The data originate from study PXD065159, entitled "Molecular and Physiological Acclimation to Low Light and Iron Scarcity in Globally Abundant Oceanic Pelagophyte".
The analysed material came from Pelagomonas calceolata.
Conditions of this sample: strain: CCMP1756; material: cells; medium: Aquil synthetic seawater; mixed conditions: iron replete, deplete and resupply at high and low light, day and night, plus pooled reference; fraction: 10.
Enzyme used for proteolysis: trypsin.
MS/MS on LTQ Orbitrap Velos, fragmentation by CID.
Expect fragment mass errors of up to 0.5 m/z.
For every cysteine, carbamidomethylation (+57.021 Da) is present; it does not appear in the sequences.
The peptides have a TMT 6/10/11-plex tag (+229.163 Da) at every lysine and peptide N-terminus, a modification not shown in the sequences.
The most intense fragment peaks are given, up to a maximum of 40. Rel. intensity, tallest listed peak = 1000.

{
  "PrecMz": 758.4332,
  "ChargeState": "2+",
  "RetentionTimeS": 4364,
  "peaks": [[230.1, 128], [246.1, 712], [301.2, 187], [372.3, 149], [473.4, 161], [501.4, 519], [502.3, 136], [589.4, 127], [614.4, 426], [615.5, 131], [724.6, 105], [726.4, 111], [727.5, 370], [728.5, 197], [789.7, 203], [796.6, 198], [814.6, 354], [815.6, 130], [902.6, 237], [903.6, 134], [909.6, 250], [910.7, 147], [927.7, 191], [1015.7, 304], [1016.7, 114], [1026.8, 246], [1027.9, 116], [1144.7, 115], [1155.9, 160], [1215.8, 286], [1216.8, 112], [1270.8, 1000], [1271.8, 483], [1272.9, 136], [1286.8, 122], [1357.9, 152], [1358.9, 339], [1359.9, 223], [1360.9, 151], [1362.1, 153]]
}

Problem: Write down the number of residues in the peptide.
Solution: A total of 12 residues.

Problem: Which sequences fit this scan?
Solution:
#1 AAELLSLVEDAR (very strong)

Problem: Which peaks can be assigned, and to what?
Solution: y2 +AR = 246.1 | y5 +VED = 589.4 | y8 +LSL = 902.6 | y9 +L = 1015.7 | y10 +E = 1144.7 | y11 +A = 1215.8 | b1 +A = 301.2 | b2 +A = 372.3 | b3 +E = 501.4 | b4 +L = 614.4 | b5 +L = 727.5 | b6 +S = 814.6 | b7 +L = 927.7 | b8 +V = 1026.8 | b9 +E = 1155.9 | b10 +D = 1270.8 | b6-H2O = 796.6 | b7-H2O = 909.6 | a3 = 473.4 | b3 isotope = 502.3 | b4 isotope = 615.5 | b5 isotope = 728.5 | b6 isotope = 815.6 | y8 isotope = 903.6 | b7-H2O isotope = 910.7 | y9 isotope = 1016.7 | b8 isotope = 1027.9 | y11 isotope = 1216.8 | b10 isotope = 1271.8

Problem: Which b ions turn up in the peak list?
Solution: b1, b2, b3, b4, b5, b6, b7, b8, b9 and b10.

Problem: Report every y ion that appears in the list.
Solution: y2, y5, y8, y9, y10 and y11.

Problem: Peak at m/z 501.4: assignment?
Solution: m/z 501.4 represents b3, namely the first 3 residues (AAE), charge 1+.

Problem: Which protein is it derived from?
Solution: Protein kinase domain-containing protein (PECAL_1P05470, A0A8J2WRB9), residues 587 to 598.